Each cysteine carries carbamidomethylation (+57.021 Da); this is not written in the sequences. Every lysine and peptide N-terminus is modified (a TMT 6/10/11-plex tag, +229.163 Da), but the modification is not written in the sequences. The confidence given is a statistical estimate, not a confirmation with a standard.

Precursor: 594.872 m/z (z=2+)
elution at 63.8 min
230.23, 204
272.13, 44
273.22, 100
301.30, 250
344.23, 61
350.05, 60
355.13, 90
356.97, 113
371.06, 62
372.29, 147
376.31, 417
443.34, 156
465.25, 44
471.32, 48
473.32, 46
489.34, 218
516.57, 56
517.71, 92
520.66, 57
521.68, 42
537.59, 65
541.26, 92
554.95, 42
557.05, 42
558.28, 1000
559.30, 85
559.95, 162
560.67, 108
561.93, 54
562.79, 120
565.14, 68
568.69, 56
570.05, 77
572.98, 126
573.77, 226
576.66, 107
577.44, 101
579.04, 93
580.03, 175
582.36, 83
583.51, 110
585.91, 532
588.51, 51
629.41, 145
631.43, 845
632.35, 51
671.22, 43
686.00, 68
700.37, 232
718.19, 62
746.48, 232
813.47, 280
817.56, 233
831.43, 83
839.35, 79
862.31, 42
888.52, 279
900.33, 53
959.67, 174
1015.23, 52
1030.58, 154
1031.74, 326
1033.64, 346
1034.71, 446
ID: AAADAALK, 0.99
Modifications: only the fixed ones; Molecular formula: C47[13C]8H95N11[15N]2O15; Theoretical neutral mass: 1187.7280 Da; Backbone bonds with an ion: 7 of 7; Source protein: Protein ARV (PAPYR_5407, A0ABQ8UI20); Residues: 468-475; Species: Paratrimastix pyriformis; Observed mass: 1187.729 Da
Fragment assignments:
a1+ 273.22
b1+ 301.30
a2+ 344.23
b2+ 372.29
y1+ 376.31
b3+ 443.34
y2-H2O+ 471.32
y2+ 489.34
b4+ 558.28
b4+ 13C 559.30
prec-H2O++ 585.91
b5+ 629.41
y4+ 631.43
y4+ 13C 632.35
b6+ 700.37
y5+ 746.48
b7+ 813.47
y6+ 817.56
y7+ 888.52

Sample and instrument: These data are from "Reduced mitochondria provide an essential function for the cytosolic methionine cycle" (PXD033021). Sample from Paratrimastix pyriformis. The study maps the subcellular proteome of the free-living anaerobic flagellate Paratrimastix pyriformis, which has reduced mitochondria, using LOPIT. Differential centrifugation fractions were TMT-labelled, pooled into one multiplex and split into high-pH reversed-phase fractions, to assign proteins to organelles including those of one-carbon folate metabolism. Recorded for this sample: material: cells; tmt channels: differential centrifugation subcellular fractions (LOPIT). Cleavage enzyme: trypsin. Spectra were recorded on Orbitrap Fusion using CID fragmentation. MS2 resolution: low (0.5 m/z tolerance).